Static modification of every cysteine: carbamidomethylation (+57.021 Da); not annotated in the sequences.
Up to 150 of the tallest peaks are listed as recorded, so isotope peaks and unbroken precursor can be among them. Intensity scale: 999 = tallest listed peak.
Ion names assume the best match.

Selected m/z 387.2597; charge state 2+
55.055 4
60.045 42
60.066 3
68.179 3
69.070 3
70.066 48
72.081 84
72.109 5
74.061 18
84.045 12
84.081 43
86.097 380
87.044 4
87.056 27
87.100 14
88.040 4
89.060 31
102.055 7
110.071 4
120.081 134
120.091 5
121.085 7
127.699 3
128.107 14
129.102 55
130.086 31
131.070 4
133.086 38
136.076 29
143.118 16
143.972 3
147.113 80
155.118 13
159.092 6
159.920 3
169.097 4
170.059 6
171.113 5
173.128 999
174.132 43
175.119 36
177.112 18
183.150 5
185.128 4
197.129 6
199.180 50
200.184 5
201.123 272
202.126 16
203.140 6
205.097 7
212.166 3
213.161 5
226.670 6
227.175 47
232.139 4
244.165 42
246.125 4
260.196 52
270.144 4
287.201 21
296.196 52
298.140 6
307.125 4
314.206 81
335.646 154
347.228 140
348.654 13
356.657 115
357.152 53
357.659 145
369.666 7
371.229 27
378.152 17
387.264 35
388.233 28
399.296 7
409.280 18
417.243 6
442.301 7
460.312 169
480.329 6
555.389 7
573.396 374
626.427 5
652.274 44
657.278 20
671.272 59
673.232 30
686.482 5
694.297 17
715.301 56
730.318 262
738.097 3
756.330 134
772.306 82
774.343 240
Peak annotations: 60.045 a1+, 84.081 imm K-NH3, 86.097 imm L/I, 87.100 imm L/I iso1, 129.102 y1-H2O+, 130.086 y1-NH3+, 147.113 y1+, 173.128 a2+, 174.132 a2+ iso1, 199.180 int(LL-CO), 200.184 int(LL-CO) iso1, 201.123 b2+, 202.126 b2+ iso1, 227.175 int(LL), 260.196 y2+, 287.201 y5++, 296.196 b3-H2O+, 314.206 b3+, 347.228 y3+, 409.280 b4-H2O+, 442.301 y4-H2O+, 460.312 y4+, 555.389 y5-H2O+, 573.396 y5+, 686.482 y6+
Sequences that fit:
1. SLLLSIK | secure
Formula: C36H68N8O10
Monoisotopic mass: 772.5058 Da
Mass error: -1.3 ppm
Share of listed intensity explained: 57%
Order not shown by the fragments: none

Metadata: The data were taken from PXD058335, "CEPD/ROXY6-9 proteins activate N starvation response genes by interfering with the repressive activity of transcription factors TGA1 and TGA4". Sampled organism(s): Arabidopsis thaliana. Peptides were generated by digestion with trypsin. Note that the instrument was Q Exactive HF. Fragments with a clear isotope pattern were recalculated as singly charged ions.